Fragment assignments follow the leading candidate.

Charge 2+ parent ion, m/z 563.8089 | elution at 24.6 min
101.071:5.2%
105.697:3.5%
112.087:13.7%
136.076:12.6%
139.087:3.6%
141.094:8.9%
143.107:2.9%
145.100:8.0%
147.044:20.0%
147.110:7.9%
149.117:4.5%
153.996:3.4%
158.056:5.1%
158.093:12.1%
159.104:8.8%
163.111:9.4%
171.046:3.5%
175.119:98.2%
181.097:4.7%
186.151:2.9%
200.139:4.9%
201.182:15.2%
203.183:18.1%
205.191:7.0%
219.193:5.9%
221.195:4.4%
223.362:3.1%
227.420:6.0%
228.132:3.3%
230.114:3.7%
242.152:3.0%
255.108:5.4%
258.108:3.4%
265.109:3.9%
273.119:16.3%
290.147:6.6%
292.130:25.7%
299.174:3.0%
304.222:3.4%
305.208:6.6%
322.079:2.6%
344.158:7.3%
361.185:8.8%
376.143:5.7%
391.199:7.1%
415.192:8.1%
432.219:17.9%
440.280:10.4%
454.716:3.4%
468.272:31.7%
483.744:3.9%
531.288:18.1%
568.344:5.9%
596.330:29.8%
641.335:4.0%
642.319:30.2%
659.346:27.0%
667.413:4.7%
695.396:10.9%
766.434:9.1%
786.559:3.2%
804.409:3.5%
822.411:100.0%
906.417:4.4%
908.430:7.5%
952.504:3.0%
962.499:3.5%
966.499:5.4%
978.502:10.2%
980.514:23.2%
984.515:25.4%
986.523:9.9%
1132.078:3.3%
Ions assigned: 175.119 [y1], 468.272 [b1], 642.319 [y6-NH3], 596.330 [b2], 659.346 [y6], 531.288 [y5], 432.219 [y4], 273.119 [y2-NH3], 112.087 [imm. R-NH3], 136.076 [imm. Y], 158.093 [y1-NH3], 695.396 [b3], 440.280 [a1], 766.434 [b4], 361.185 [y3], 415.192 [y4-NH3], 344.158 [y3-NH3], 290.147 [y2], 568.344 [a2], 101.071 [imm. Q], 200.139 [QV-CO internal], 667.413 [a3], 641.335 [y6-H2O], 258.108 [AAD internal], 228.132 [QV internal], 952.504 [b6], 242.152 [VAA internal]
Top candidate: (+304.21)-YQVAADR
Reliability: almost certain, 99%
PTMs: an iTRAQ 8-plex tag on the N-terminus
Molecular formula: C42[13C]7H79N14[15N]O15
Calculated monoisotopic mass: 1125.6085 Da
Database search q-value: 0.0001
Order not fixed by the main ion series: none

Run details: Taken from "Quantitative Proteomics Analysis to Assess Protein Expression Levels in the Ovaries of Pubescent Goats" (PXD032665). Organism of origin: Capra hircus. Sample conditions: strain: Anhui white goat; material: ovary; itraq mix: prepubertal and pubertal ovaries. Cleavage enzyme: trypsin. The experiment used Q Exactive HF as its mass spectrometer.